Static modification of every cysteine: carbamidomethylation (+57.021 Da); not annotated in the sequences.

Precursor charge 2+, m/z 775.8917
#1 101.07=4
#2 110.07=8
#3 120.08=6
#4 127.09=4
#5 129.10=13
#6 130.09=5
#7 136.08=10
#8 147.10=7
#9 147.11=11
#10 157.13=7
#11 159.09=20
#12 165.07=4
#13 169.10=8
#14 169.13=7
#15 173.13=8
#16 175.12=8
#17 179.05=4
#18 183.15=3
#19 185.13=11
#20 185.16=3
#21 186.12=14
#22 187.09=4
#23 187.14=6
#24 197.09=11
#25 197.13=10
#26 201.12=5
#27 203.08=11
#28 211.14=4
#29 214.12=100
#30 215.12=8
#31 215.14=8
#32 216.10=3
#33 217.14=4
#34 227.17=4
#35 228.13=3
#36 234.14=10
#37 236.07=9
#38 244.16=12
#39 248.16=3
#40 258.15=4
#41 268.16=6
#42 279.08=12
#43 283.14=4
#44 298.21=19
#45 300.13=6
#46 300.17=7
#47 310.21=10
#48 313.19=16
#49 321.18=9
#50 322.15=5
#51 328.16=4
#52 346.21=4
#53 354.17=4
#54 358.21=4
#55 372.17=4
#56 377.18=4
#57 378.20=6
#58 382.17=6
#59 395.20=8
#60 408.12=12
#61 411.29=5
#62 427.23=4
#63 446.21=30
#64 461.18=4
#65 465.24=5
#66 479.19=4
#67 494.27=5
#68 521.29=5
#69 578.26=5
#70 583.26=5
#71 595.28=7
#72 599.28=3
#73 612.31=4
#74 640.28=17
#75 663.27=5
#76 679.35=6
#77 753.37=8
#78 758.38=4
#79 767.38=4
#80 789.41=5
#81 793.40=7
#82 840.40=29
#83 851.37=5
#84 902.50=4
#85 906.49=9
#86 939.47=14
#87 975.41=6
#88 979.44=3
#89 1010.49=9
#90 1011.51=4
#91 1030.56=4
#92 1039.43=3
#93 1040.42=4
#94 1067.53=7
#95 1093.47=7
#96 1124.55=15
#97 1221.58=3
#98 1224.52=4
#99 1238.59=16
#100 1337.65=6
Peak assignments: 179.05 = y1 | 236.07 = y2 | 446.21 = y4 | 583.26 = y5 | 640.28 = y6 | 753.37 = y7 | 840.40 = y8 | 939.47 = y9 | 1067.53 = y11 | 1124.55 = y12 | 1238.59 = y13 | 1337.65 = y14 | 214.12 = b2 | 313.19 = b3 | 427.23 = b4 | 612.31 = b7 | 197.09 = b2-NH3 | 595.28 = b7-NH3 | 186.12 = a2 | 767.38 = prec-NH3 2+ | 173.13 = int. SL-CO | 183.15 = int. PL-CO | 201.12 = int. SL | 211.14 = int. PL | 228.13 = int. GAV | 268.16 = int. PLG | 300.13 = int. NGGA | 328.16 = int. NVN | 395.20 = int. SLGH | 110.07 = imm. H
Sequences that fit:
- VNVNGGAVSLGHPLGC - 99%
Formula: C65H107N21O21S
Calculated monoisotopic mass: 1549.7671 Da
Mass error: +1.1 ppm
Explained intensity: 45%
Bond coverage: 12 of 15
Observed mass: 1549.769 Da
Order not fixed by the main ion series: V1-N2, G6-A7, P13-L14

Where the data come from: Material from Arabidopsis thaliana was analysed. The sample: material: anthers; time: flower stage 12-15; genotype: QQS overexpression (35S:QQS-GFP); extract: anti-GFP immunoprecipitation. Digest: trypsin. MS instrument: LTQ | fragmentation: HCD.